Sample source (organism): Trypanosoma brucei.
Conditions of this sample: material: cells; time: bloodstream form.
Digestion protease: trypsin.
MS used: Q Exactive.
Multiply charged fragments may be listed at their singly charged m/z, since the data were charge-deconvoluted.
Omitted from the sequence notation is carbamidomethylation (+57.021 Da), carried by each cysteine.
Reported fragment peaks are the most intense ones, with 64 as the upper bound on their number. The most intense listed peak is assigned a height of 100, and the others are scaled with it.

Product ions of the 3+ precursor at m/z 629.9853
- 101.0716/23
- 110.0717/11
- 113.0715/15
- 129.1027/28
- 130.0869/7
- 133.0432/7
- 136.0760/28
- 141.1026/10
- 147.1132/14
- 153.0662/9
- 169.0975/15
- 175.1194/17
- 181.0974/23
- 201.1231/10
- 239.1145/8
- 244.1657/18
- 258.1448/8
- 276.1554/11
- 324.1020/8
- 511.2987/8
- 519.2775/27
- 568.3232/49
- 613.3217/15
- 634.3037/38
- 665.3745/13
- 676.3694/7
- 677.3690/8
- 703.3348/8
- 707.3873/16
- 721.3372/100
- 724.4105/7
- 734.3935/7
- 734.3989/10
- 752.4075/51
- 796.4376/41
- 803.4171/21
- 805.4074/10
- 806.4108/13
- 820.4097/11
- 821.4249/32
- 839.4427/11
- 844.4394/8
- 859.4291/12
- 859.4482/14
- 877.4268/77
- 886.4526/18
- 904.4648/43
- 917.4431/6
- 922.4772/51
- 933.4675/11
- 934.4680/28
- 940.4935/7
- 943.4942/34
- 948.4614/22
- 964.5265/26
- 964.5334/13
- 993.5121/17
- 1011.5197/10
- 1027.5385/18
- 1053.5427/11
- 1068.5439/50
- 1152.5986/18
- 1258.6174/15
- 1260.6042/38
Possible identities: {"RPTVGGPSSTAGVSN(+0.98)GSVEK": 0.99}
Mods: deamidation on N15; Molecular formula: C77H130N24O31; Calculated mass: 1886.9334 Da; Mass error: +0.4 ppm; Explained intensity: 51%; Bonds covered: 13 of 19; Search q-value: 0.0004; Source protein: Fatty acid elongase 1 (ELO1, Q57UP8)
Fragment annotation: y1 147.11 | y2 276.16 | y5 519.28 | y6 634.30 | y7 721.34 | y8 820.41 | y9 877.43 | y10 948.46 | b5 511.30 | b6 568.32 | b7 665.37 | b8 752.41 | b9 839.44 | b10 940.49 | b11 1011.52 | b12 1068.54 | y1-H2O 129.10 | y1-NH3 130.09 | y2-H2O 258.14 | y7-H2O 703.33 | b8-H2O 734.39 | b9-H2O 821.42 | b10-H2O 922.48 | b11-H2O 993.51 | a8 724.41 | TV internal 201.12